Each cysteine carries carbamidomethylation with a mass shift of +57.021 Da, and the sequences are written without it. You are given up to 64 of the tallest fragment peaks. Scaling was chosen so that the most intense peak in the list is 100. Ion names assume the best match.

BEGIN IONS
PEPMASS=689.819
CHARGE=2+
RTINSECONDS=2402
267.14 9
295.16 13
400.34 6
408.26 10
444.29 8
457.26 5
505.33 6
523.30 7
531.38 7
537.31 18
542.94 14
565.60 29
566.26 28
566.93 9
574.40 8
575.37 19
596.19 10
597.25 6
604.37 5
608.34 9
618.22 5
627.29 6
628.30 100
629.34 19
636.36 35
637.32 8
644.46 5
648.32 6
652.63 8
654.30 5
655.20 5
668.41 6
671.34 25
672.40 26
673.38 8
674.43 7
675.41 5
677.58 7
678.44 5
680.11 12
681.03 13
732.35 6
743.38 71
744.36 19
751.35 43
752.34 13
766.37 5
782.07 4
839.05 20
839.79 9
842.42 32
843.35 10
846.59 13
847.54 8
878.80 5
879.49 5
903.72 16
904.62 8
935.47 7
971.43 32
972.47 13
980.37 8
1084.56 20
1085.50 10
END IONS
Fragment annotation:
267.14  a2
295.16  b2
408.26  b3
444.29  y4
531.38  y5
537.31  b4
542.94  y10++
608.34  a5
628.30  y6
629.34  y6 iso1
636.36  b5
637.32  b5 iso1
681.03  precursor-H2O++
743.38  y7
744.36  y7 iso1
751.35  b6
752.34  b6 iso1
842.42  y8
843.35  y8 iso1
935.47  b8
971.43  y9
972.47  y9 iso1
1084.56  y10
1085.50  y10 iso1
Match: MYIEVDPSPDGR
Confidence in the match: 99%
PTMs: none; Formula: C59H91N15O21S; Share of listed intensity explained: 58%; Bonds covered: 7 of 11; Protein: Probable glutamyl endopeptidase, chloroplastic (CHLRE_07g313122v5, A0A2K3DII0); Neutral mass: 1377.623 Da; Residues the ladder does not order: M1-Y2, P9-R12

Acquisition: Taxonomy: Chlamydomonas reinhardtii. Recorded for this sample: run type: fraction series; material: whole cells; fraction: 50. Digestion was done with trypsin. These are CID spectra. Fragment m/z values are accurate only to about 0.5.